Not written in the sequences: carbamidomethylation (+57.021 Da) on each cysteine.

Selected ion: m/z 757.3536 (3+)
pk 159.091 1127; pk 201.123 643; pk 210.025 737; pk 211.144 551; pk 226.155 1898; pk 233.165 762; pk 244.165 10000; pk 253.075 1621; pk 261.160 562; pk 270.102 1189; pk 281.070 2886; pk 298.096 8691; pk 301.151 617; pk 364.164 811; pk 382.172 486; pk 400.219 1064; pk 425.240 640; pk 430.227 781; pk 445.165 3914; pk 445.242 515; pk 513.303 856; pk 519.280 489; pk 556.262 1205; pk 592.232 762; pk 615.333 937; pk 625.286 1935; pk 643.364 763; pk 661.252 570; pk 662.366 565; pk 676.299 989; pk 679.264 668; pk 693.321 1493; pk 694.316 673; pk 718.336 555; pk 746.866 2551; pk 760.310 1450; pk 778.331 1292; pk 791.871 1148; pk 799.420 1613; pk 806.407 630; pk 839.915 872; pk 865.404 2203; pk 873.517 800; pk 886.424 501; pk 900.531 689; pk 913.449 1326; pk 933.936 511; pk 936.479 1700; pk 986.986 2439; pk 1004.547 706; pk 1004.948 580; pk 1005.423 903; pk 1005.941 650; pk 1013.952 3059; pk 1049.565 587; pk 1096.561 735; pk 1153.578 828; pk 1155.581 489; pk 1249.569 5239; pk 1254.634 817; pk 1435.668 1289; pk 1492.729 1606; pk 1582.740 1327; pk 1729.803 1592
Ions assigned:
y2	244.17
b2	298.10
b3	445.17
b15^2+	1013.95
y11^2+	746.87
y15^2+	986.99
y2-18	226.16
y7	936.48
y6	799.42
y11	1492.73
y14^2+	913.45
b6	778.33
internal HRFD	556.26
a2	270.10
Imm-W	159.09
y6^2+	400.22
y13^2+	839.92
b4	592.23
internal PCWLH	694.32
b5	679.26
y8	1049.57
b15-18^2+	1004.95
b5-18	661.25
y5	662.37
Match: CHFFSVPCWLHHRFDPK [almost certain]
Chemical formula: C106H144N30O23S2
Calculated monoisotopic mass: 2269.0462 Da
Mass error: -3.2 ppm
Explained intensity: 54%
Cleavages seen: 10 of 16
Protein: Napsin-A (NAPSA, O96009)
Residues: 109-125

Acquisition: The biological source of the sample is Homo sapiens. The protease here was trypsin. MS2 fragmentation method: HCD.